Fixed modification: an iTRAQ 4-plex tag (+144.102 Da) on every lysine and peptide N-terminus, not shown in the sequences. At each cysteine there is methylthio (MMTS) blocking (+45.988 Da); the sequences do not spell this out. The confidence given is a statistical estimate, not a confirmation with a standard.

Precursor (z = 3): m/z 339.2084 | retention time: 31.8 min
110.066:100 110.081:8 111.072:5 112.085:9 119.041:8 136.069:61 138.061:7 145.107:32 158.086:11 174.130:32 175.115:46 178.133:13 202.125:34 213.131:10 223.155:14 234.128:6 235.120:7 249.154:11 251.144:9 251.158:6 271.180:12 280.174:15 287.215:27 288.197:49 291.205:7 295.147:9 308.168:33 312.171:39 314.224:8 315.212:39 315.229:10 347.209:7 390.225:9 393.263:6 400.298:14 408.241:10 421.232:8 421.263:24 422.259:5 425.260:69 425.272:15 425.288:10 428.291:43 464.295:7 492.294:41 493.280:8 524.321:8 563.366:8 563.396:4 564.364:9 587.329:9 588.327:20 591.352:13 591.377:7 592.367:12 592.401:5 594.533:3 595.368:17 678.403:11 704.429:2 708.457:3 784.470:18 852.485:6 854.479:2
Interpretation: YLAVHLR
Confidence: leaning, 75%
Neutral mass: 1014.603 Da
Peak assignments:
ion	m/z
immonium R-NH3	112.085
intact tag	145.107
y1	175.115
y3^2	213.131
y2-NH3	271.180
a1	280.174
y2	288.197
b1	308.168
a2	393.263
y3-NH3	408.241
b2	421.263
y3	425.260
a3	464.295
b3	492.294
y4	524.321
b4	591.352
y5	595.368
y6	708.457

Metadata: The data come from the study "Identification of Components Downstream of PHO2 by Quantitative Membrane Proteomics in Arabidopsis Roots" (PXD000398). Sample: Arabidopsis thaliana. The study searched for proteins downstream of the ubiquitin-conjugating enzyme PHO2 in Arabidopsis roots. It used iTRAQ-labelled quantitative membrane proteomics, comparing wild type and the pho2 mutant under two phosphate growth conditions, with SCX-fractionated replicate sets. Sample details: material: root; fraction: SCX fraction 48. Digestion enzyme: trypsin. Spectra were acquired on TripleTOF 5600.